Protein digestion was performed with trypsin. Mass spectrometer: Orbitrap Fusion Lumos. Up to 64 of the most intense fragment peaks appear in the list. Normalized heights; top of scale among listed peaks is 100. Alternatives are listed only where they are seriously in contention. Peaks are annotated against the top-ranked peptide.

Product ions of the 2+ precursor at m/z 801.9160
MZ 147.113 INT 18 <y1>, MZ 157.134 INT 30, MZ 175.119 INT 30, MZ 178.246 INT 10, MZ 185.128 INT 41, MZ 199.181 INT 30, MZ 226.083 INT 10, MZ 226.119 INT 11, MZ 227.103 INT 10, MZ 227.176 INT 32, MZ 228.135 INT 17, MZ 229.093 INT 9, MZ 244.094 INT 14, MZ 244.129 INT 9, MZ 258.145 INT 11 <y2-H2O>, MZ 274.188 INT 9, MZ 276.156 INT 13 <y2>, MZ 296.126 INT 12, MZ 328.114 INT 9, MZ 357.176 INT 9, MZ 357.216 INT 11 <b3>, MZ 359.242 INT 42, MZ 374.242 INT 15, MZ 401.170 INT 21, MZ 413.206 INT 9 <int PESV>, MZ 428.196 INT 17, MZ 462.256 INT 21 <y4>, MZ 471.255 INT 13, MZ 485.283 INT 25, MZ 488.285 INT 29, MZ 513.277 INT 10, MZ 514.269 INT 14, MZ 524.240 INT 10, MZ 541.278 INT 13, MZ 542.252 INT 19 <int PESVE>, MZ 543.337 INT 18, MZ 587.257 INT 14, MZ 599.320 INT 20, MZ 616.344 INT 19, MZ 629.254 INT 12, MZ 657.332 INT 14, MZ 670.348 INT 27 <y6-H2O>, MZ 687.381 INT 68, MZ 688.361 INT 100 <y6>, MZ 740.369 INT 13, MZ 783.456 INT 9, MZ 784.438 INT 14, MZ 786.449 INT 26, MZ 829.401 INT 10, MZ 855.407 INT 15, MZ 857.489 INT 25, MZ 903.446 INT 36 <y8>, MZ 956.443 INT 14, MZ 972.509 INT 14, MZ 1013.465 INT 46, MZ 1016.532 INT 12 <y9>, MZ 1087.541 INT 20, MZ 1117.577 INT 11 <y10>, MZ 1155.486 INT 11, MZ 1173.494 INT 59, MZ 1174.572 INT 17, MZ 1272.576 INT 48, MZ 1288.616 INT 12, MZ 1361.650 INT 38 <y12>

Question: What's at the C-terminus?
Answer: Lysine, symbol K.

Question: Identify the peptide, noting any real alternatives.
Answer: IKDETITNPESVEK [secure, 99%]